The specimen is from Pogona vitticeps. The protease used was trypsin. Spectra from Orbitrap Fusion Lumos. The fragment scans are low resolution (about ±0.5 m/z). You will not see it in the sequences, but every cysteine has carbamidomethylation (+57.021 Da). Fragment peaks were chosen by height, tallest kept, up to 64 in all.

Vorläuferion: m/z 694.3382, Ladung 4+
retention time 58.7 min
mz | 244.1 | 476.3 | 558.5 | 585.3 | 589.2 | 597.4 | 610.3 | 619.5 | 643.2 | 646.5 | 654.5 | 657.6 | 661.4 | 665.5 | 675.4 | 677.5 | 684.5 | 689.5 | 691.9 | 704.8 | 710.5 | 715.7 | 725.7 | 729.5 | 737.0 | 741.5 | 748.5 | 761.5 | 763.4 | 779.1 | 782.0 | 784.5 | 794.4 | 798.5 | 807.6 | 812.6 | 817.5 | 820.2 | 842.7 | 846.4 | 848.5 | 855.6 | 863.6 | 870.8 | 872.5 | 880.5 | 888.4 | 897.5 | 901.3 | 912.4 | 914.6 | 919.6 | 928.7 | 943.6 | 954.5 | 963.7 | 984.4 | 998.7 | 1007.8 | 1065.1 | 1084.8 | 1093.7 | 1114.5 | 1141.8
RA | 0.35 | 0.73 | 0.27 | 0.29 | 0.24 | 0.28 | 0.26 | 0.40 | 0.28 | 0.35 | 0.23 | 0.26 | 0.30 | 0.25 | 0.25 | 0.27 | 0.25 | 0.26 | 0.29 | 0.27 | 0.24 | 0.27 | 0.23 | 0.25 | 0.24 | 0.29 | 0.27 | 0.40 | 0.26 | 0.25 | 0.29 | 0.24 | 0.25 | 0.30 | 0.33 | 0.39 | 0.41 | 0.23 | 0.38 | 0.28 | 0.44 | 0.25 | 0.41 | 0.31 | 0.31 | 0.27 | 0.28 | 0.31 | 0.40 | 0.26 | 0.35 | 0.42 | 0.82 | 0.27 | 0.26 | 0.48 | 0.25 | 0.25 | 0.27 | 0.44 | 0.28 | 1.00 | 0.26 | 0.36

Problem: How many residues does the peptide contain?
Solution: 24 residues in total.

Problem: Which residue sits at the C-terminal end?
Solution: Arginine, symbol R.

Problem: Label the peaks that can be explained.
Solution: 476.3 is y4, 646.5 is y6 +GI, 761.5 is y7 +D, 848.5 is y8 +S, 919.6 is y9 +A, 842.7 is y15²⁺, 677.5 is b11²⁺, 798.5 is b13²⁺ +EI, 928.7 is b15²⁺ +ME, 619.5 is b15³⁺, 1007.8 is b17²⁺ +AS, 1065.1 is b18²⁺ +D, 1093.7 is b19²⁺ +G, 1084.8 is b19-H2O²⁺, 998.7 is y17²⁺ or b17-H2O²⁺

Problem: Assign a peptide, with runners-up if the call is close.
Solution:
  IENHEGVRRFDEIMEASDGIMVAR | 99%

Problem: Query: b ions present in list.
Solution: b11, b13, b15, b17, b18 and b19.

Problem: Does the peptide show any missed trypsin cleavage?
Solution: 2: after R8 and R9.

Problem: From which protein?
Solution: Pyruvate kinase (PKM, A0ABM5EXZ5), residues 309 to 332.

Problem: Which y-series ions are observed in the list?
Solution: y4, y6, y7, y8, y9 and y15.